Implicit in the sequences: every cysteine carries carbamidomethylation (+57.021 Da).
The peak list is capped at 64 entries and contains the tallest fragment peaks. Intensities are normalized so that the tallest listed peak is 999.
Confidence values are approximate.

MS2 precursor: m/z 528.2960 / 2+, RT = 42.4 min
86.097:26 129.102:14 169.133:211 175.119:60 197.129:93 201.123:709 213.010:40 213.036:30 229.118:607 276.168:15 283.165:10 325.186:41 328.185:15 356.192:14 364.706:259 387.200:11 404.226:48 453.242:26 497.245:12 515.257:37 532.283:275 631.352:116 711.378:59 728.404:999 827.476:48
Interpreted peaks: 175.119 = y1; 276.168 = y2; 404.226 = y3; 532.283 = y4; 631.352 = y5; 728.404 = y6; 364.706 = y6^2+; 827.476 = y7; 229.118 = b2; 328.185 = b3; 387.200 = y3-17; 515.257 = y4-17; 711.378 = y6-17; 356.192 = y6-17^2+; 201.123 = a2; 169.133 = int VP-28; 197.129 = int VP; 325.186 = int PVQ; 453.242 = int PVQQ; 86.097 = imm. L/I
What it could be:
  DLVPVQQTR | 0.99
Mods: none | Elemental formula: C45H78N14O15 | Explained intensity: 97% | Cleavages seen: 7 of 8 | From protein: Uncharacterized protein (DPMN_036568, A0A9D4M9N4) | Residues: 52-60 | Order taken from the database: D1-L2

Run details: Derived from Dreissena polymorpha. Cleavage enzyme: trypsin. The instrument used was Q Exactive HF.